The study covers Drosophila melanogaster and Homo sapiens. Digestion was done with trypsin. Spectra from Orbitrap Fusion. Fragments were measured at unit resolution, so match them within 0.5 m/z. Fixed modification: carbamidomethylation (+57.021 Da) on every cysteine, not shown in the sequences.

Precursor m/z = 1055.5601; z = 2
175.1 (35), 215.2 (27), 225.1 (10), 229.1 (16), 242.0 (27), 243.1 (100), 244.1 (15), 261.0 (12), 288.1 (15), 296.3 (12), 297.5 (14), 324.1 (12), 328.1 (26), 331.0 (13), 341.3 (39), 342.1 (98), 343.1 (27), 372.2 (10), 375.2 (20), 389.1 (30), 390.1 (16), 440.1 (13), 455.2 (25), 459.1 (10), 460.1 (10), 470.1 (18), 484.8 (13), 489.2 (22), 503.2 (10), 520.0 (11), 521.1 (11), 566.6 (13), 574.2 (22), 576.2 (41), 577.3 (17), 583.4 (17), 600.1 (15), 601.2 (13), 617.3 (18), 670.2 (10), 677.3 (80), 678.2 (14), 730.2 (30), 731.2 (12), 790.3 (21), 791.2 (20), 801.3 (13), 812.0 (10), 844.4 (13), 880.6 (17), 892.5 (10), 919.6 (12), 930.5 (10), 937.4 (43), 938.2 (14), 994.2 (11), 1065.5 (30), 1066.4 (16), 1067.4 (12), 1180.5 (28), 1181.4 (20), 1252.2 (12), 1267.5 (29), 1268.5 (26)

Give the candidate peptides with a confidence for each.
LEVLQFLSDQFLTSNSIR
Confidence: 99%

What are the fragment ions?
175.1 [y1], 215.2 [a2], 225.1 [b2-H2O], 243.1 [b2], 288.1 [y2], 324.1 [b3-H2O], 342.1 [b3], 375.2 [y3], 455.2 [b4], 489.2 [y4], 576.2 [y5], 577.3 [y5 isotope], 583.4 [b5], 677.3 [y6], 678.2 [y6 isotope], 730.2 [b6], 731.2 [b6 isotope], 790.3 [y7], 930.5 [b8], 937.4 [y8], 938.2 [y8 isotope], 1065.5 [y9], 1066.4 [y9 isotope], 1180.5 [y10], 1181.4 [y10 isotope], 1267.5 [y11], 1268.5 [y11 isotope]